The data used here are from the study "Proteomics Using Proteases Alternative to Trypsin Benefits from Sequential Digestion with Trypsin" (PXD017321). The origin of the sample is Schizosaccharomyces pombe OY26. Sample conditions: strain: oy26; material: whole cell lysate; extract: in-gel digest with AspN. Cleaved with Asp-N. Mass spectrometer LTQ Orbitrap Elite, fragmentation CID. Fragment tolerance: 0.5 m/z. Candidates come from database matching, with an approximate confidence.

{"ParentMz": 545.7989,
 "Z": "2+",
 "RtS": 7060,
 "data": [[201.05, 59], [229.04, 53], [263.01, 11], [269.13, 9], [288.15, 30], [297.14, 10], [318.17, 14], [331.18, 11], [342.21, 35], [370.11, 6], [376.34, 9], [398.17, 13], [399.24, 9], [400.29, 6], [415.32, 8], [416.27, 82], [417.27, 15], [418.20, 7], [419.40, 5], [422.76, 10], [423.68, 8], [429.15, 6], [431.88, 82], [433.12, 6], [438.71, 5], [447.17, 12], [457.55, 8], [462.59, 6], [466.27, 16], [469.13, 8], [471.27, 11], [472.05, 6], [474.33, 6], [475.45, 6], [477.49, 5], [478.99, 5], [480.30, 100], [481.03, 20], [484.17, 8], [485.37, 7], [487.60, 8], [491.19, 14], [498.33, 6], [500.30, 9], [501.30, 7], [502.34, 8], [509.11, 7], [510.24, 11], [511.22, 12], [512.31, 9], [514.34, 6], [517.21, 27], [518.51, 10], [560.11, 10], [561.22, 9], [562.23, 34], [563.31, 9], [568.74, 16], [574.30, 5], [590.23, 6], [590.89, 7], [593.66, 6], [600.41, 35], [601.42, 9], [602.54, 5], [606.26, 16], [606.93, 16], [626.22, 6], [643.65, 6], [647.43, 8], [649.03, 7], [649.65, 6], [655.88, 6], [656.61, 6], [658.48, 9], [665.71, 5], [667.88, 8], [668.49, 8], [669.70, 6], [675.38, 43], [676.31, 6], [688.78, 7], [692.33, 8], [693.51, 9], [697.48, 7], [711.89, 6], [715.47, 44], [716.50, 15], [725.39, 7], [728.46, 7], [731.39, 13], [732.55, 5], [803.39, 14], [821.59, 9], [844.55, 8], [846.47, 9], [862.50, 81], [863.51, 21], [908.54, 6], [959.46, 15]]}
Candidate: DIFDAIQRL
Conf.: confident
Alternative assignments: -
Modified residues: none | Chemical formula: C49H79N13O15 | Theoretical neutral mass: 1089.5819 Da | Bond coverage: 7 of 8 | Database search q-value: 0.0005 | Organism: Schizosaccharomyces pombe | Measured neutral mass: 1089.583 Da | Residues the ladder does not order: D1-I2
Fragment ions: 288.15 y2, 416.27 y3, 600.41 y5, 715.47 y6, 862.50 y7, 431.88 y7++, 229.04 b2, 491.19 b4, 562.23 b5, 675.38 b6, 803.39 b7, 959.46 b8, 480.30 b8++, 697.48 y6-H2O, 844.55 y7-H2O, 201.05 a2, 417.27 y3 M+1, 563.31 b5 M+1, 601.42 y5 M+1, 676.31 b6 M+1, 716.50 y6 M+1, 863.51 y7 M+1